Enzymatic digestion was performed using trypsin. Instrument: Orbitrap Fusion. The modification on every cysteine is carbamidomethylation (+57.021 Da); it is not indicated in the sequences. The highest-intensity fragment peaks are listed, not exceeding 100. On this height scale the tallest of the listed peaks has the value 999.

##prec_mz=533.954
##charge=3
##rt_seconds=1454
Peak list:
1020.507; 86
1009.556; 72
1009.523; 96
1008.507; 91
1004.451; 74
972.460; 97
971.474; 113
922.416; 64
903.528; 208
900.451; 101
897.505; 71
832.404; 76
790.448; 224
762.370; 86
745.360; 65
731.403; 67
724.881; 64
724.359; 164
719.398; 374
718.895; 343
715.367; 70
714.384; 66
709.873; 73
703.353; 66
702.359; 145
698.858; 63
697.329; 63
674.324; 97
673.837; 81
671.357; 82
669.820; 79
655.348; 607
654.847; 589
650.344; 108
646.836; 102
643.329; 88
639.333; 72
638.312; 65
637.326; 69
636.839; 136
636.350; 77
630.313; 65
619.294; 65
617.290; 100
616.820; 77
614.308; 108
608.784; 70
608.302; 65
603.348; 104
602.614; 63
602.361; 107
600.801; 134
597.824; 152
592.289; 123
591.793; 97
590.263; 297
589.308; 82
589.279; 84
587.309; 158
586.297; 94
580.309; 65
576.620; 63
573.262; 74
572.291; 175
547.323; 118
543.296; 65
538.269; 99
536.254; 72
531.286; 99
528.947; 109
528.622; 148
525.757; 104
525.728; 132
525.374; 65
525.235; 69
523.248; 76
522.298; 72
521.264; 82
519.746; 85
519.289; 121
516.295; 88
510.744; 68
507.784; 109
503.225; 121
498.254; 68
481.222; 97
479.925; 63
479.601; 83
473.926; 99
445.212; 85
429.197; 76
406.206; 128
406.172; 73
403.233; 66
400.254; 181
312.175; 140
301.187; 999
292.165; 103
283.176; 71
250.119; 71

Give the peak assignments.
ion	m/z
y3	301.187
y4	400.254
y5	547.323
y7	790.448
y8	903.528
y9++	516.295
y10++	597.824
y11++	654.847
y12++	718.895
y12+++	479.601
b2	292.165
b3	406.206
b5	697.329
b9++	600.801
b10++	650.344
b11++	698.858
y3-H2O	283.176
y9-NH3++	507.784
y10-NH3++	589.308
b9-H2O++	591.793
b9-NH3++	592.289
internal-NYQ	406.172
y11++ isotope	655.348
y12++ isotope	719.398

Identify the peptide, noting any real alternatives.
1) YKNYQLDKFVPGK, probability 0.99